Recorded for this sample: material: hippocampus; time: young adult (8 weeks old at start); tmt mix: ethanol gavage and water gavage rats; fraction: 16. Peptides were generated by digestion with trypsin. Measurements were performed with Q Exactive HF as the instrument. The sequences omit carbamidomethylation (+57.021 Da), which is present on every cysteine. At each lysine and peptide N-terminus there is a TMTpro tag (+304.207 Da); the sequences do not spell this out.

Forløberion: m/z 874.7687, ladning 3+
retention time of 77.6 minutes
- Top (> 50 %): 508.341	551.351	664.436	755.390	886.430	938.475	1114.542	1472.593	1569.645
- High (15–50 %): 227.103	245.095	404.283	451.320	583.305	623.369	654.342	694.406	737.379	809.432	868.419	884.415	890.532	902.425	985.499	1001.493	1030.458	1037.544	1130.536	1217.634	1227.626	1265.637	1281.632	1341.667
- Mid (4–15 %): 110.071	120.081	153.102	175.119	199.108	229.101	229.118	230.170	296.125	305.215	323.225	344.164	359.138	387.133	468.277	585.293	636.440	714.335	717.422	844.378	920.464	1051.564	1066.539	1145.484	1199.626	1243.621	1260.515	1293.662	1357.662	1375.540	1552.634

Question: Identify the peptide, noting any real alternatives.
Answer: {"YDATMVEINPM[+15.9949]VEDADGK": "very likely", "YDATM[+15.9949]VEINPMVEDADGK": "long shot"}
The site of the modification is ambiguous.

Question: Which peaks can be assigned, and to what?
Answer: int VE = 229.118, int PM[+15.9949] = 245.095, tag ion = 305.215, int PM[+15.9949]V = 344.164, int NPM[+15.9949] = 359.138, y1 = 451.320, b1 = 468.277, y2 = 508.341, b2 = 583.305, y3 = 623.369, b3 = 654.342, y4 = 694.406, b4-H2O = 737.379, b4 = 755.390, y5 = 809.432, b5-H2O = 868.419, b5 = 886.430, y6-H2O = 920.464, y6 = 938.475, b6 = 985.499, y7 = 1037.544, b7 = 1114.542, a8 = 1199.626, y9-CH4SO = 1217.634, b8 = 1227.626, y9 = 1281.632, b9 = 1341.667

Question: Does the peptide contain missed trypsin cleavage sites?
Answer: Zero.

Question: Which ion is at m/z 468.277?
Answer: Peak m/z 468.277 -> b1: the first residue (Y), charge 1+.

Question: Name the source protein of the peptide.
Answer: Succinate--CoA ligase [ADP-forming] subunit beta, mitochondrial (Sucla2, A0A8I6A1U8), residues 252 to 269 (shared; other genes: 1).

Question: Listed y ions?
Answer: y1, y2, y3, y4, y5, y6, y7 and y9.